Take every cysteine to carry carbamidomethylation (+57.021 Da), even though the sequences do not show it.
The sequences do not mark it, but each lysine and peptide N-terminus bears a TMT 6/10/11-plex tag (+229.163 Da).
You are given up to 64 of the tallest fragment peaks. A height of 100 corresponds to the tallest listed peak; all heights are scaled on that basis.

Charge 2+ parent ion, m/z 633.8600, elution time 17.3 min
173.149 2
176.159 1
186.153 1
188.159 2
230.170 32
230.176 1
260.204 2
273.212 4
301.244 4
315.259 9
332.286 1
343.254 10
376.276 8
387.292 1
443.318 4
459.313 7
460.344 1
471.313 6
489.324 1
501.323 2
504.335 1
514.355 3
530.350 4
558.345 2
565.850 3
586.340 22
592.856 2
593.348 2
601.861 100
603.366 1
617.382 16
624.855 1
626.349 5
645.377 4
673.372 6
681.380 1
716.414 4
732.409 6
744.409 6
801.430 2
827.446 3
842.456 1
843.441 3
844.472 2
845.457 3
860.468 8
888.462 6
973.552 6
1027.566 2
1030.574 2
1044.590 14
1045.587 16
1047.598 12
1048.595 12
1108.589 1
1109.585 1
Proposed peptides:
* LQDSAM(+15.99)K (0.99)
Modifications: oxidation on M6
Formula: C48[13C]8H97N11[15N]2O17S
Theoretical neutral mass: 1265.7055 Da
Precursor mass error: -0.1 ppm
Protein match: Cullin-5 (Cul5, Q9JJ31)
Protein positions: 155-161
Organism: Rattus norvegicus
Precursor neutral mass: 1265.705 Da
Stretches of unproven order: none
Peak identities: cleaved tag = 230.17, a1 = 315.26, b1 = 343.25, y1 = 376.28, a2 = 443.32, y2-CH4SO = 459.31, b2 = 471.31, y3-CH4SO = 530.35, a3 = 558.35, b3 = 586.34, precursor-CH4SO 2+ = 601.86, y4-CH4SO = 617.38, precursor-H2O 2+ = 624.86, a4 = 645.38, b4 = 673.37, y4 = 681.38, a5 = 716.41, y5-CH4SO = 732.41, b5 = 744.41, b6-CH4SO = 827.45, y6-CH4SO = 860.47

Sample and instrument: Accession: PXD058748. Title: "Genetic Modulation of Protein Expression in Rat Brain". The sample under study is from Rattus norvegicus. Conditions of this sample: material: whole brain. Proteins were proteolysed with trypsin. Instrument and fragmentation method: Orbitrap Fusion, HCD.